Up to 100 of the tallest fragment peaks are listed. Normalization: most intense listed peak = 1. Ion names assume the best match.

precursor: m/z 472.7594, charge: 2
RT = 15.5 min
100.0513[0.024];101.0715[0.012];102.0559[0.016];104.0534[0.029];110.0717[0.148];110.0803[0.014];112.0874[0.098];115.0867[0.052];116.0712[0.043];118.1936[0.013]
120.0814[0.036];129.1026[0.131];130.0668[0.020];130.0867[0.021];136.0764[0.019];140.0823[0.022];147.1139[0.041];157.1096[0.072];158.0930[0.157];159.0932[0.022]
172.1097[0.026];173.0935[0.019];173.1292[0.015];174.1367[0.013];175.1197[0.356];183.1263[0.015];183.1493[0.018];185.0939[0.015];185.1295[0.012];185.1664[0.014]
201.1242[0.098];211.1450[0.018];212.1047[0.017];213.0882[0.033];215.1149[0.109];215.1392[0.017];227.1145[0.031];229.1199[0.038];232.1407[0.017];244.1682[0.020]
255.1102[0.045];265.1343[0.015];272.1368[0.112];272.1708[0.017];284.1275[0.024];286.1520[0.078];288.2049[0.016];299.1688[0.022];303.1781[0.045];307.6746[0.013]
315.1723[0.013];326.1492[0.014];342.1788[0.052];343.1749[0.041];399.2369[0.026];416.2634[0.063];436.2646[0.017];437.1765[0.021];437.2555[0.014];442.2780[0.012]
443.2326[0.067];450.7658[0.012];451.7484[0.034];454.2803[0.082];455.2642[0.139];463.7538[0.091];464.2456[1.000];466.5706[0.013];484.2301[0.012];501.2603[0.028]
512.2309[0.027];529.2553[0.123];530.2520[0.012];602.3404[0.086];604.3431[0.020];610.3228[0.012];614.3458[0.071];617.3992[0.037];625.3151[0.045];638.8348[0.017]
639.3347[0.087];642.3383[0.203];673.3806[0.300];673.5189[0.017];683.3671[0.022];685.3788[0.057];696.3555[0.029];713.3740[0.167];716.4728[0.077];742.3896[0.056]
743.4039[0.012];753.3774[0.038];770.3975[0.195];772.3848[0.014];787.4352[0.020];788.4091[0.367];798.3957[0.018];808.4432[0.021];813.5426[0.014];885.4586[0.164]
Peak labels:
ion	m/z
y1	175.1197
y2	232.1407
y3	303.1781
y4	416.2634
y5	602.3404
y6	673.3806
y7	788.4091
b2	272.1368
b3	343.1749
b4	529.2553
b4 2+	265.1343
b5	642.3383
b6	713.3740
b7	770.3975
y1-H2O	157.1096
y1-NH3	158.0930
y2-NH3	215.1149
y3-NH3	286.1520
y4-NH3	399.2369
b2-NH3	255.1102
b3-NH3	326.1492
b4-NH3	512.2309
b5-NH3	625.3151
b6-NH3	696.3555
b7-NH3	753.3774
a4	501.2603
a5	614.3458
a6	685.3788
prec-H2O 2+	463.7538
prec-NH3 2+	464.2456
internal LA	185.1295
immonium R-NH3	112.0874
immonium W	159.0932
Candidate: RDAWLAGR
Posterior probability: 99%
Modified residues: none | Calculated mass: 943.4988 Da | Precursor mass error: +5.8 ppm | Matched intensity: 65% | Bonds covered: 7 of 7 | From protein: Multiphosphoryl transfer protein, putative (DVU_0981, Q72DE8) | Residues: 527-534 | Measured neutral mass: 943.504 Da

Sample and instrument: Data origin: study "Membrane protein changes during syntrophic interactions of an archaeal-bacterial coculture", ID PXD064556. Species in the dataset: Nitratidesulfovibrio vulgaris str. Hildenborough and Methanococcus maripaludis S2. Conditions of this sample: material: whole cells; medium: CCMA medium, anaerobic, 37 °C; time: stationary phase. The protein sample was treated with trypsin for digestion. Fragment spectra were generated by HCD and measured on Orbitrap Exploris 480.